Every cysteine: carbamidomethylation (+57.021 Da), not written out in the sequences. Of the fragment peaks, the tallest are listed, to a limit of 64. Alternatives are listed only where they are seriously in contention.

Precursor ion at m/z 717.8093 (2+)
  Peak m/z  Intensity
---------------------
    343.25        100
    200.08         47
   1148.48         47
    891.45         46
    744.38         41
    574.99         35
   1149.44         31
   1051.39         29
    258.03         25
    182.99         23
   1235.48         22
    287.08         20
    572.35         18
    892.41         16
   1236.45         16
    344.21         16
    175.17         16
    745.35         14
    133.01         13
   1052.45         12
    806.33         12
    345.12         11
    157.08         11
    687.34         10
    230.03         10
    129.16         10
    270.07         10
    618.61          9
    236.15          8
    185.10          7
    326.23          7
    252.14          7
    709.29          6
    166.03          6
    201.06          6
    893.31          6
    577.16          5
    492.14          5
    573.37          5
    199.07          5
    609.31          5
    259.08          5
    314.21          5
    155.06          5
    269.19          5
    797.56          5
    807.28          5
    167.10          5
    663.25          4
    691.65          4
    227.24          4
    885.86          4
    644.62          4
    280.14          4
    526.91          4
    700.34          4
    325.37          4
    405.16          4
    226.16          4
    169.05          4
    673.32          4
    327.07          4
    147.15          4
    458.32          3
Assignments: 175.17 -> y1; 343.25 -> y3; 458.32 -> y4; 572.35 -> y5; 687.34 -> y6; 744.38 -> y7; 891.45 -> y8; 1051.39 -> y9; 1148.48 -> y10; 574.99 -> y10(2+); 1235.48 -> y11; 618.61 -> y11(2+); 200.08 -> b2; 287.08 -> b3; 157.08 -> y1-18; 326.23 -> y3-17; 609.31 -> y11-18(2+); 182.99 -> b2-17; 269.19 -> b3-18; 270.07 -> b3-17; 673.32 -> b6-18; 573.37 -> y5 M+1; 745.35 -> y7 M+1; 892.41 -> y8 M+1; 1052.45 -> y9 M+1; 1149.44 -> y10 M+1; 1236.45 -> y11 M+1
Likeliest peptide: AQSPCFGDNDPAR
Match confidence: 0.99
Mods: only the fixed ones; Elemental formula: C58H87N19O22S; Calculated monoisotopic mass: 1433.5994 Da; Backbone bonds with an ion: 10 of 12; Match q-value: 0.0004; Species: Sus scrofa; Precursor neutral mass: 1433.604 Da; Order not shown by the fragments: A1-Q2, P11-A12

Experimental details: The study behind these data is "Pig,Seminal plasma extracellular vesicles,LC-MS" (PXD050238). Biological source: Sus scrofa domesticus. Conditions of this sample: strain: Yorkshire; material: seminal plasma extracellular vesicles; extract: ultracentrifugation-isolated vesicles, urea lysis, FASP trypsin digest. The digestion used trypsin. MS2 spectra: HCD, acquired on Orbitrap Fusion. Fragment tolerance: 0.5 m/z.